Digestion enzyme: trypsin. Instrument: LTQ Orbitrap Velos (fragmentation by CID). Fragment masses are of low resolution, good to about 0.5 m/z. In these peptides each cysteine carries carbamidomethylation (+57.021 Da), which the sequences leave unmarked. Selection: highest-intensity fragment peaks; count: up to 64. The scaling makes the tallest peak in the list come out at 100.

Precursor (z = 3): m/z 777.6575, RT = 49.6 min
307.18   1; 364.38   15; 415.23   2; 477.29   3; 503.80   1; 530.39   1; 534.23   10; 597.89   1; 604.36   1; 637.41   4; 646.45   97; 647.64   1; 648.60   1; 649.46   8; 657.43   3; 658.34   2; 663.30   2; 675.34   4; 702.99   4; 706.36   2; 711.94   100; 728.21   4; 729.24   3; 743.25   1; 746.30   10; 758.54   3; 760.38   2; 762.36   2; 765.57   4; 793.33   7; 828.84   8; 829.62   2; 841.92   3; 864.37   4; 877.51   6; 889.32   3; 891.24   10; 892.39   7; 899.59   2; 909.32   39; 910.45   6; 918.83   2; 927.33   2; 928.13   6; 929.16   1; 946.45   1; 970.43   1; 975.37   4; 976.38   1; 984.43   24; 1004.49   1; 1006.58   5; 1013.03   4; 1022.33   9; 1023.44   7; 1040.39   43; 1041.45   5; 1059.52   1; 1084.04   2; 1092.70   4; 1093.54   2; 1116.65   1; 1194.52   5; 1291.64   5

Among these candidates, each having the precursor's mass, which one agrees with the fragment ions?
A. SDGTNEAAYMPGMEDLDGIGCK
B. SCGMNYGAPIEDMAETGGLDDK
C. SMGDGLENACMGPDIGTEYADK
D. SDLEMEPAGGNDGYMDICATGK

SDGTNEAAYMPGMEDLDGIGCK, labeled A.

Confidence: almost certain
Assignments: 364.38 = y3+ | 477.29 = y4+ | 534.23 = y5+ | 649.46 = y6+ | 762.36 = y7+ | 877.51 = y8+ | 1006.58 = y9+ | 1291.64 = y12+ | 646.45 = y12++ | 711.94 = y13++ | 793.33 = y14++ | 828.84 = y15++ | 864.37 = y16++ | 675.34 = b7+ | 746.30 = b8+ | 909.32 = b9+ | 1040.39 = b10+ | 841.92 = b16++ | 899.59 = b17++ | 928.13 = b18++ | 984.43 = b19++ | 1013.03 = b20++ | 637.41 = y12-H2O++ | 702.99 = y13-H2O++ | 657.43 = b7-H2O+ | 1022.33 = b10-H2O+ | 891.24 = b9-H2O+ or b17-NH3++ | 658.34 = b7-H2O+ iso1 | 910.45 = b9+ iso1 | 1041.45 = b10+ iso1